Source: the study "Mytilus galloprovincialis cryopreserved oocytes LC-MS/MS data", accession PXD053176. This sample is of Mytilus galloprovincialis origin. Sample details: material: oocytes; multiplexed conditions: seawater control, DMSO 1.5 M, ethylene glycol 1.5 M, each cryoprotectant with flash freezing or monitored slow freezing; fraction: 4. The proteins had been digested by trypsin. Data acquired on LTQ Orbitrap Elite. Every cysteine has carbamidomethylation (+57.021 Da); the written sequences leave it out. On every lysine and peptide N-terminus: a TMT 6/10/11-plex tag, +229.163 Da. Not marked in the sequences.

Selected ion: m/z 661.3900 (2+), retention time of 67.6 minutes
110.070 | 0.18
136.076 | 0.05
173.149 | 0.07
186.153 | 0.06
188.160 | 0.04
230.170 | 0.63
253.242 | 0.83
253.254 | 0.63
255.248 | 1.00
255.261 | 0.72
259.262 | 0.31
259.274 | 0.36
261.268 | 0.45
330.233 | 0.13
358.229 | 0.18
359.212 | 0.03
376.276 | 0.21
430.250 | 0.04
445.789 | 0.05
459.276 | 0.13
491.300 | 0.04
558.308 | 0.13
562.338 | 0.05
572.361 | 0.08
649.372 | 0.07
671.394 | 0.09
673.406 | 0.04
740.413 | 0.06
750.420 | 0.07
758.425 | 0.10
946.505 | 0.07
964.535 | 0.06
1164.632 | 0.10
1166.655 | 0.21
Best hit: QTLTSADK (prob. 0.99)
Modified residues: only the fixed ones | Chemical formula: C51[13C]8H102N12[15N]2O19 | Monoisotopic mass: 1320.7655 Da | Error: -0.0 ppm | Intensity explained: 23% | Backbone bonds with an ion: 7 of 7 | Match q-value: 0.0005 | Protein's organism: Mytilus galloprovincialis | Observed mass: 1320.765 Da | Residues whose order the peaks leave open: none
Marked peaks:
- y1 +K, 376.276
- y2 +D, 491.300
- y3 +A, 562.338
- y4 +S, 649.372
- y5 +T, 750.420
- b1 +Q, 358.229
- b2 +T, 459.276
- b3 +L, 572.361
- b4 +T, 673.406
- b7 +SAD, 946.505
- a1, 330.233
- intact tag, 230.170